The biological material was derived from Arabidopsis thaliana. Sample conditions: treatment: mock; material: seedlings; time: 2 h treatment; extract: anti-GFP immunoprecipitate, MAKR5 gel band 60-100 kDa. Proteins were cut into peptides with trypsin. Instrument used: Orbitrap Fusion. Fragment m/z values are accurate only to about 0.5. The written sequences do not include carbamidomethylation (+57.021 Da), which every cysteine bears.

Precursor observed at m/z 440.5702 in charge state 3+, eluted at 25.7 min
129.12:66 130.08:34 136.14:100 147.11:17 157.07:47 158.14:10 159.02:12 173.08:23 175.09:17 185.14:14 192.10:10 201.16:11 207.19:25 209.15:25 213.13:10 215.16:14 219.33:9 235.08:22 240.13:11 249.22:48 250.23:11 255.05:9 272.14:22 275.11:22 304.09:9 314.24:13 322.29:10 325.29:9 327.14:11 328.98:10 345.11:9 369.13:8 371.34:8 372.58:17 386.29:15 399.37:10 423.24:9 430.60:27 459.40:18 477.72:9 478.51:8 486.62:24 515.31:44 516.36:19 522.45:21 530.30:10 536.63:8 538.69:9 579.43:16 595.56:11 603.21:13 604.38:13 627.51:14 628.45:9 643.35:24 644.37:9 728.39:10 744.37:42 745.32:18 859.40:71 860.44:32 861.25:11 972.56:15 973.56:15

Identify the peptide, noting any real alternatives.
IYAIDTKENPR
Reliability: confident

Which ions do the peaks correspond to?
136.14 imm Y, 157.07 y1-H2O, 175.09 y1, 249.22 a2, 272.14 y2, 322.29 y5²⁺, 369.13 y3-NH3, 386.29 y3, 515.31 y4, 516.36 y4 iso1, 522.45 y9²⁺, 643.35 y5, 644.37 y5 iso1, 744.37 y6, 745.32 y6 iso1, 859.40 y7, 860.44 y7 iso1, 972.56 y8

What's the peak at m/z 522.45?
m/z 522.45 is due to y9²⁺, that is, the last 9 residues (AIDTKENPR), charge 2+.

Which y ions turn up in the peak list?
y1, y2, y3, y4, y5, y6, y7, y8 and y9.